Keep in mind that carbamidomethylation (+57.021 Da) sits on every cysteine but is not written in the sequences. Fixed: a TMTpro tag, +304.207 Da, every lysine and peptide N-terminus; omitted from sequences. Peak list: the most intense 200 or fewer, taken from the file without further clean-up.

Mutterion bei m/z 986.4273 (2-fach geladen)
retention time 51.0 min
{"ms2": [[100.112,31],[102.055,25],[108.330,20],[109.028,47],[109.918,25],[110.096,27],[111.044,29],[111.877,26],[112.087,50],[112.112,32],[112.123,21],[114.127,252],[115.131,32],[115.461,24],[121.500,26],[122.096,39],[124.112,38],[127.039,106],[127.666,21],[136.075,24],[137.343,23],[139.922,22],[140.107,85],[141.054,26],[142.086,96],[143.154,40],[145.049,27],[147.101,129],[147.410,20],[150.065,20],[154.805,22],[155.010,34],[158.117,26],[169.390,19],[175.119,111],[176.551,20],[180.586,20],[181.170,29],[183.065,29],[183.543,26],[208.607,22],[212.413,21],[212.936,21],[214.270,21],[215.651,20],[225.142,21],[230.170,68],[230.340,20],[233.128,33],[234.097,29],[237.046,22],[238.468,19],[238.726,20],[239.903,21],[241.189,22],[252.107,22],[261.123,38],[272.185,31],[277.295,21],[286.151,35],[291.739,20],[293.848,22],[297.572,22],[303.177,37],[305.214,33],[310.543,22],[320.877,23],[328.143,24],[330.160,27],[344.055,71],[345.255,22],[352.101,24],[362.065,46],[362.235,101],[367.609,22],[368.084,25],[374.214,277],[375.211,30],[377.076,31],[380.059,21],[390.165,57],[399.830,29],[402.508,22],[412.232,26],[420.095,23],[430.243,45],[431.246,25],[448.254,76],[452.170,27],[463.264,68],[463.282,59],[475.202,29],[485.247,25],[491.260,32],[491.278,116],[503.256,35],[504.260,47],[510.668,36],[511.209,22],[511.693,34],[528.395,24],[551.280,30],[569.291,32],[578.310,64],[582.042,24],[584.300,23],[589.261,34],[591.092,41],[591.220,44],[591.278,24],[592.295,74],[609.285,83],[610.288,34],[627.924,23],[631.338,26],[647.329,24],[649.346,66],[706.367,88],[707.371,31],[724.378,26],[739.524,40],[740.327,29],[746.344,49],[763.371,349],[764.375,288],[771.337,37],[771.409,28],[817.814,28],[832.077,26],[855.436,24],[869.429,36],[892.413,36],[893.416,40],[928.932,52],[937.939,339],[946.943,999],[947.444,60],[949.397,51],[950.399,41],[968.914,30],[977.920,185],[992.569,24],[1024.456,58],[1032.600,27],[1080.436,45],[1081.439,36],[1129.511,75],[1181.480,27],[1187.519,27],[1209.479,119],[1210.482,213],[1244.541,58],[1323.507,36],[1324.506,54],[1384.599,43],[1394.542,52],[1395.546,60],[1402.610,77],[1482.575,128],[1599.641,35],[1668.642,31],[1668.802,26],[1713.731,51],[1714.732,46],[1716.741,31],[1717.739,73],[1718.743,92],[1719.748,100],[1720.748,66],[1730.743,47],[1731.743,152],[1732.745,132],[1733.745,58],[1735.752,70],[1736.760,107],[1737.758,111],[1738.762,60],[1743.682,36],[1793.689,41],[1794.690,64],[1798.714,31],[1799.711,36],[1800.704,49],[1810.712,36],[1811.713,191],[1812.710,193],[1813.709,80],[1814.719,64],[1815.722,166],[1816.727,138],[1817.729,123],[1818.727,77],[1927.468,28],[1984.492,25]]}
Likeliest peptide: GESAGY(+79.97)MEPYEAQR 99%
Mods: phosphorylation on Y6 | Chemical formula: C75[13C]7H124N19[15N]2O31PS | Cleavages seen: 12 of 13 | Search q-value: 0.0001 | Species: Homo sapiens | Neutral mass: 1970.840 Da | Residues whose order the peaks leave open: P9-Y10
Annotated peaks: {"175.119": "y1", "303.177": "y2", "374.214": "y3", "503.256": "y4", "763.371": "y6", "892.413": "y7", "1323.507": "y10", "1394.542": "y11", "362.235": "b1", "491.278": "b2", "578.310": "b3", "649.346": "b4", "706.367": "b5", "949.397": "b6", "1080.436": "b7", "1209.479": "b8", "286.151": "y2-NH3", "485.247": "y4-H2O", "746.344": "y6-NH3", "631.338": "b4-H2O", "463.282": "a2", "1181.480": "a8", "977.920": "precursor-NH3 2+", "390.165": "int. EPY", "589.261": "int. PYEAQ", "102.055": "imm. E", "112.087": "imm. R-NH3", "136.075": "imm. Y", "305.214": "whole tag", "707.371": "b5 13C", "764.375": "y6 13C", "893.416": "y7 13C", "950.399": "b6 13C", "1081.439": "b7 13C", "1324.506": "y10 13C", "1395.546": "y11 13C"}

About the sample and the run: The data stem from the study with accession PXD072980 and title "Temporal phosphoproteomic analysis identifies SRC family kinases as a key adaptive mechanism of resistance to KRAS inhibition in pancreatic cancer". Source species: Homo sapiens. Conditions of this sample: strain: Panc 04.03; material: pancreatic cancer cells. Digestion enzyme: trypsin. MS/MS on Orbitrap Exploris 480, fragmentation by HCD.